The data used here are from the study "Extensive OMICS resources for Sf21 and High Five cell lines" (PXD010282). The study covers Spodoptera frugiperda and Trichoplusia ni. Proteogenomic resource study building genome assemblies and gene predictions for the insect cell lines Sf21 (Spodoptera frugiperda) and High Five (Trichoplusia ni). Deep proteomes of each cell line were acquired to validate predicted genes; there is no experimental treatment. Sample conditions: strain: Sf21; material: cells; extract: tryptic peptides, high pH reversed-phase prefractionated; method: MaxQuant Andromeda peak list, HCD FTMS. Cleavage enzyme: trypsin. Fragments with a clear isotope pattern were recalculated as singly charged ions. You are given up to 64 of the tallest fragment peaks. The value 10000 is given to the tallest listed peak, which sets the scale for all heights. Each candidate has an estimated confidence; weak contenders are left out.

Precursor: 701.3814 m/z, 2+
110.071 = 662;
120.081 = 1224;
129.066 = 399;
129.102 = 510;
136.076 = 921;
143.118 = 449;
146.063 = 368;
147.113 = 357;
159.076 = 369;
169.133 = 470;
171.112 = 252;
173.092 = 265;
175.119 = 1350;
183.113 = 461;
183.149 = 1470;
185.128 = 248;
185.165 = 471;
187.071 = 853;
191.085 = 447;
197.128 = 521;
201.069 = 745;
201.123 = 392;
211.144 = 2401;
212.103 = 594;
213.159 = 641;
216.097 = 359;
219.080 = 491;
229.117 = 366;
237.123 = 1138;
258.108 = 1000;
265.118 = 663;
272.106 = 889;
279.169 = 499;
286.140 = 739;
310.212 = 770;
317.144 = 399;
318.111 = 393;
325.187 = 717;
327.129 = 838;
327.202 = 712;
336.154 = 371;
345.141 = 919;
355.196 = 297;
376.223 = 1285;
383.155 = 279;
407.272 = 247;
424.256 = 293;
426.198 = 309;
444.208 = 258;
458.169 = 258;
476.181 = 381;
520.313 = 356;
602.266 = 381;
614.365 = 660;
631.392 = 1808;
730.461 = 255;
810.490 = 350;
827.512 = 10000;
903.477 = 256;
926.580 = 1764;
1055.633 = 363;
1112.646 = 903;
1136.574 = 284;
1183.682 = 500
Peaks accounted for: 175.119: y1 +R; 631.392: y5; 730.461: y6 +V; 827.512: y7 +P; 926.580: y8 +V; 1055.633: y9 +E; 1112.646: y10 +G; 1183.682: y11 +A; 219.080: b2 +MS; 476.181: b5 +AGE; 614.365: y5-NH3; 810.490: y7-NH3; 201.069: b2-H2O; 272.106: b3-H2O; 458.169: b5-H2O; 191.085: a2; 129.066: internal-AG; 159.076: internal-SA; 169.133: internal-VP-CO; 183.149: internal-PI-CO; 185.165: internal-IV-CO; 187.071: internal-GE; 197.128: internal-VP; 201.123: internal-EV-CO; 211.144: internal-PI; 213.159: internal-IV; 216.097: internal-SAG; 229.117: internal-EV; 258.108: internal-AGE; 286.140: internal-GEV; 310.212: internal-VPI; 345.141: internal-SAGE; 120.081: F immonium
First choice: MSAGEVPVPIVFR, 0.99
Chemical formula: C64H104N16O17S
Calculated monoisotopic mass: 1400.7486 Da
Mass error: -0.3 ppm
Share of listed intensity explained: 70%
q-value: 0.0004
Specificity: one end was not made by the enzyme
Order taken from the database: M1-S2, P9-F12